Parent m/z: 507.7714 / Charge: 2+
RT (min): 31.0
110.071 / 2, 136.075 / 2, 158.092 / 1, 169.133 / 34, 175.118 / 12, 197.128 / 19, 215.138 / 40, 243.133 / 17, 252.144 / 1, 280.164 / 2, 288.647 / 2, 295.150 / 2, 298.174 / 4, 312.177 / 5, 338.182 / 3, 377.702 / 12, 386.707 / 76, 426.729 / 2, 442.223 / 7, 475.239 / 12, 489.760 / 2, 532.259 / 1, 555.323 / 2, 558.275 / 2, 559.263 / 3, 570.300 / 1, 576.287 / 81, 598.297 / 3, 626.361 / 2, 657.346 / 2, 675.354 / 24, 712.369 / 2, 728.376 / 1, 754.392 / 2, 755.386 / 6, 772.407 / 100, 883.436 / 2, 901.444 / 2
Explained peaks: 110.071: immonium H; 136.075: immonium Y; 158.092: y(1)-NH3; 169.133: internal PV-CO; 175.118: y(1); 197.128: internal PV; 215.138: a(2); 243.133: b(2); 280.164: internal PVT-H2O; 288.647: y(4)++; 295.150: y(2)-NH3; 298.174: internal PVT; 312.177: y(2); 338.182: y(5)++; 377.702: y(6)-H2O++; 386.707: y(6)++; 442.223: y(7)-H2O++; 475.239: y(3); 558.275: y(4)-H2O; 559.263: y(4)-NH3; 576.287: y(4); 598.297: internal PVTYH; 657.346: y(5)-H2O; 675.354: y(5); 754.392: y(6)-H2O; 755.386: y(6)-NH3; 772.407: y(6); 883.436: y(7)-H2O; 901.444: y(7)
Candidate: LEPVTYHR (0.99)
PTMs: none; Elemental formula: C46H71N13O13; Theoretical neutral mass: 1013.5294 Da; Precursor error: -1.2 ppm; Order not fixed by the main ion series: none

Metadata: The sample was obtained from Homo sapiens. The method of fragmentation was HCD.